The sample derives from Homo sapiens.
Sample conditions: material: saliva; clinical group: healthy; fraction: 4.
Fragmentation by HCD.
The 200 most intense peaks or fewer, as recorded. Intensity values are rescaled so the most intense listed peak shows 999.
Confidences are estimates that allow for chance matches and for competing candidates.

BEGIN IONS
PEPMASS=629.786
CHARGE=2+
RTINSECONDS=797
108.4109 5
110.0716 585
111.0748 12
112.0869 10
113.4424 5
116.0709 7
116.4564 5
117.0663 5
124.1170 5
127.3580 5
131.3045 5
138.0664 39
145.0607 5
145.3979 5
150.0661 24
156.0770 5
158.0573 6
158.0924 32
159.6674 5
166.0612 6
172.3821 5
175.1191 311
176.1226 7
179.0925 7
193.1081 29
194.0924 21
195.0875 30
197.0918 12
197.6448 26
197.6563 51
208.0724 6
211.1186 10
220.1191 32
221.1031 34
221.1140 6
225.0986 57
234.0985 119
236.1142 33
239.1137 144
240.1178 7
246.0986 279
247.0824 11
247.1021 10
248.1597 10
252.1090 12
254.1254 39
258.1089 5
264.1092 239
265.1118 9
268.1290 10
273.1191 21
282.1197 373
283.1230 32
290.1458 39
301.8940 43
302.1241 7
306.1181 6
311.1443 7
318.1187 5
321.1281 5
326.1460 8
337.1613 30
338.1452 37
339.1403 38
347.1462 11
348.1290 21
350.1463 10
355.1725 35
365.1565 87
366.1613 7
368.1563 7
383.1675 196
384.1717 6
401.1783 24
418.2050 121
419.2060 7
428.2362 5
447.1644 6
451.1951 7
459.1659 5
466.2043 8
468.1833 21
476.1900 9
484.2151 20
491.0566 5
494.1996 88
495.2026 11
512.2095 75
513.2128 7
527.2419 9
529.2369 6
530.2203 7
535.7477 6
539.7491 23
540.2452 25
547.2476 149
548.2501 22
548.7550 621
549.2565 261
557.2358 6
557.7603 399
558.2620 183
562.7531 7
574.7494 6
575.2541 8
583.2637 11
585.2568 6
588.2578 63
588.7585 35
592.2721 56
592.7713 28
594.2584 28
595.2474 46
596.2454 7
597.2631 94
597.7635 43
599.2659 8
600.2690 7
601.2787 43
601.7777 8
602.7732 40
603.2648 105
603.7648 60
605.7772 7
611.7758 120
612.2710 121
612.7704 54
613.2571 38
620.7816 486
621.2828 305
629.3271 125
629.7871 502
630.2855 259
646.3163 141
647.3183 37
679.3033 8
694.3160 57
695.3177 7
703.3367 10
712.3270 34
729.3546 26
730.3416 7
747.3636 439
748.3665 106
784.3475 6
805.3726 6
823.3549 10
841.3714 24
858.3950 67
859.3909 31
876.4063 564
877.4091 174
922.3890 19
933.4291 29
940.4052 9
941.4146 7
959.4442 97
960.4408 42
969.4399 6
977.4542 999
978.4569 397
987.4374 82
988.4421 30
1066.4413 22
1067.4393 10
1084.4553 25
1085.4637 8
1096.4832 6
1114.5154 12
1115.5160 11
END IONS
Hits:
#1 GSHTETVEQDR, 0.99
Mods: none | Molecular formula: C49H79N17O22 | Bonds covered: 10 of 10 | Source protein: Cornulin (CRNN, Q9UBG3) | Residues: 352-362 | Species: Homo sapiens
Ions assigned: imm. H = 110.0716 | imm. H isotope = 111.0748 | imm. R-NH3 = 112.0869 | a2+ = 117.0663 | b2+ = 145.0607 | y1-NH3+ = 158.0924 | y1+ = 175.1191 | y1+ isotope = 176.1226 | internal HT-CO = 211.1186 | internal HT-H2O = 221.1031 | internal SH = 225.0986 | internal HT = 239.1137 | internal HT isotope = 240.1178 | a3+ = 254.1254 | internal EQ = 258.1089 | b3-H2O+ = 264.1092 | b3-H2O+ isotope = 265.1118 | y2-NH3+ = 273.1191 | b3+ = 282.1197 | b3+ isotope = 283.1230 | y2+ = 290.1458 | internal SHT = 326.1460 | internal HTE-H2O = 350.1463 | a4+ = 355.1725 | b4-H2O+ = 365.1565 | b4-H2O+ isotope = 366.1613 | internal HTE = 368.1563 | b4+ = 383.1675 | b4+ isotope = 384.1717 | y3-NH3+ = 401.1783 | y3+ = 418.2050 | y3+ isotope = 419.2060 | a5+ = 484.2151 | b5-H2O+ = 494.1996 | b5-H2O+ isotope = 495.2026 | b5+ = 512.2095 | b5+ isotope = 513.2128 | y4-H2O+ = 529.2369 | y4-NH3+ = 530.2203 | y4+ = 547.2476 | y4+ isotope = 548.2501 | y9-H2O++ = 548.7550 | y9-H2O++ isotope = 549.2565 | y9++ = 557.7603 | y9++ isotope = 558.2620 | y10-H2O++ = 592.2721 | y10-H2O++ isotope = 592.7713 | b6-H2O+ = 595.2474 | b6-H2O+ isotope = 596.2454 | y10++ = 601.2787 | y10++ isotope = 601.7777 | b6+ = 613.2571 | parent-H2O++ = 620.7816 | parent-H2O++ isotope = 621.2828 | parent++ = 629.7871 | parent++ isotope = 630.2855 | y5+ = 646.3163 | y5+ isotope = 647.3183 | b7-H2O+ = 694.3160 | b7-H2O+ isotope = 695.3177 | b7+ = 712.3270 | y6-H2O+ = 729.3546 | y6-NH3+ = 730.3416 | y6+ = 747.3636 | y6+ isotope = 748.3665 | b8-H2O+ = 823.3549 | b8+ = 841.3714 | y7-H2O+ = 858.3950 | y7-H2O+ isotope = 859.3909 | y7+ = 876.4063 | y7+ isotope = 877.4091 | y8-H2O+ = 959.4442 | y8-H2O+ isotope = 960.4408 | y8+ = 977.4542 | y8+ isotope = 978.4569 | b10-H2O+ = 1066.4413 | b10-H2O+ isotope = 1067.4393 | b10+ = 1084.4553 | b10+ isotope = 1085.4637 | y9+ = 1114.5154 | y9+ isotope = 1115.5160